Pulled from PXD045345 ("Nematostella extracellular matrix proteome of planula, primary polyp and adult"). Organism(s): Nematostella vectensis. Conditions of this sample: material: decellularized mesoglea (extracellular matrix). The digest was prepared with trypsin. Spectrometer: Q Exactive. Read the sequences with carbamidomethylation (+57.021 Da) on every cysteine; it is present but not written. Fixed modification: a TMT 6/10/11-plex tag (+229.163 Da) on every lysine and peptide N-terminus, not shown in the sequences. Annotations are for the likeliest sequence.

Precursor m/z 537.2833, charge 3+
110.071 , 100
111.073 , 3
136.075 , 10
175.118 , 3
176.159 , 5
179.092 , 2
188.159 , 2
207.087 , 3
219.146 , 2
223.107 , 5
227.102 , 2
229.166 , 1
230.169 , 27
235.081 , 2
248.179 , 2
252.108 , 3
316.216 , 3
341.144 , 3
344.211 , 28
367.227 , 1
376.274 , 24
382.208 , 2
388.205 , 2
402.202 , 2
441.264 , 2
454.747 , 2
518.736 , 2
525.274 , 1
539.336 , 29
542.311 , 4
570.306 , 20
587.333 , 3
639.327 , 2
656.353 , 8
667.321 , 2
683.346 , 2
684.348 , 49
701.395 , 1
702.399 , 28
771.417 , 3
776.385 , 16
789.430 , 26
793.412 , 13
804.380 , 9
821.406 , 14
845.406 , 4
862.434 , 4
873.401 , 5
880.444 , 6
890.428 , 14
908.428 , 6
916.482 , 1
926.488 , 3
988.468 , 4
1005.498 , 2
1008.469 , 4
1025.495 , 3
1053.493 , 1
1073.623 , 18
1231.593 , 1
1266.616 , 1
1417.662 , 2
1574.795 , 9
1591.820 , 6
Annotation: 376.274 (y(1)), 539.336 (y(2)), 702.399 (y(3)), 789.430 (y(4)), 926.488 (y(5)), 1266.616 (y(8)), 344.211 (b(1)), 441.264 (b(2)), 570.306 (b(3)), 684.348 (b(4)), 821.406 (b(5)), 771.417 (y(4)-18), 454.747 (y(5)-18(2+)), 667.321 (b(4)-17), 804.380 (b(5)-17), 402.202 (b(5)-18(2+)), 890.428 (b(6)-18), 1053.493 (b(7)-18), 316.216 (a(1)), 542.311 (a(3)), 656.353 (a(4)), 793.412 (a(5)), 227.102 (internal-PE), 252.108 (internal-NH), 341.144 (internal-PEN), 110.071 (imm. H), 136.075 (imm. Y), 230.169 (intact tag), 111.073 (imm. H 13C)
Matches:
1. NPENHSYYK, 0.99
Modified residues: only the fixed ones
Elemental formula: C67[13C]8H110N16[15N]2O21
Monoisotopic mass: 1608.8302 Da
Mass error: -1.3 ppm
Backbone bonds with an ion: 8 of 8
Taxon: Nematostella vectensis
Order not fixed by the main ion series: none